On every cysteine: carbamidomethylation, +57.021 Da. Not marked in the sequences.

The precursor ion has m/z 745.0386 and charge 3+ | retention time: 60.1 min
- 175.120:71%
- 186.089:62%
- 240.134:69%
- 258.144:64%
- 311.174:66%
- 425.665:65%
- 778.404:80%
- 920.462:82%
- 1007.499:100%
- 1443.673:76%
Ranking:
- GVTAVDVNEQNVSAAGFYVHR (highly likely, 90%)
PTMs: none
Precursor mass error: +0.7 ppm
Backbone bonds with an ion: 5 of 20
Neutral mass: 2232.094 Da
Order taken from the database: G1-T3, A4-V12, G16-H20
Assignments: 1007.499 [y9] | 920.462 [y8] | 778.404 [y6] | 175.120 [y1] | 240.134 [b3-H2O] | 311.174 [b4-H2O] | 258.144 [b3]

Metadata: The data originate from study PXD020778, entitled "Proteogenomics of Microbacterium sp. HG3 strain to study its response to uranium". Sample from Microbacterium sp. Proteins were proteolysed with trypsin. The instrument was Q Exactive HF.